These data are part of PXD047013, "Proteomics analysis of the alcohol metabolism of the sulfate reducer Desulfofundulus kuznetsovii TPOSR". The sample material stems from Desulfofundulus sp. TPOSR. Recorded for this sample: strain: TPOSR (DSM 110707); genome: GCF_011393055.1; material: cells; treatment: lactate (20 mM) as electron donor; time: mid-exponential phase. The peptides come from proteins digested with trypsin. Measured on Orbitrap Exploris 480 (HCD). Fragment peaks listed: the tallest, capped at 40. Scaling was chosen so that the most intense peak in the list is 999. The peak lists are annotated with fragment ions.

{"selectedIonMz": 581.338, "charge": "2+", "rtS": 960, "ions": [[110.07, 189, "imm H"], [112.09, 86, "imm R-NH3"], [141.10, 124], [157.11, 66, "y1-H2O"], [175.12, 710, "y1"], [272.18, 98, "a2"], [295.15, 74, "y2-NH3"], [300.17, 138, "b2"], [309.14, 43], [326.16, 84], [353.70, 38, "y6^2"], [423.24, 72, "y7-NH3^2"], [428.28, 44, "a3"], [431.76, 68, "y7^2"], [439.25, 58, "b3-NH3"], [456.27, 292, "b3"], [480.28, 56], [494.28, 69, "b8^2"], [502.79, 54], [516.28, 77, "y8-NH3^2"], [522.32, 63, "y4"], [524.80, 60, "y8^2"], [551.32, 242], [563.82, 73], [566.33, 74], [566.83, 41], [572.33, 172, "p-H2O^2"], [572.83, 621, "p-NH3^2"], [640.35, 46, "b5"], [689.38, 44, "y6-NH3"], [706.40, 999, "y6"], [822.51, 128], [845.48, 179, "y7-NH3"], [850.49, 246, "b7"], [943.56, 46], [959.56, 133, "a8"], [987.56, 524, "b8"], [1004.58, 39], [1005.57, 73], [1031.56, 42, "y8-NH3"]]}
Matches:
  LWRPSPLHR - 0.99
Modifications: none
Elemental formula: C54H84N18O11
Calculated mass: 1160.6567 Da
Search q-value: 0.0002
Protein: Tryptophan synthase beta chain (trpB, A0A1M6HEH4)
Protein positions: 76-84
Stretches of unproven order: P4-S5, P6-L7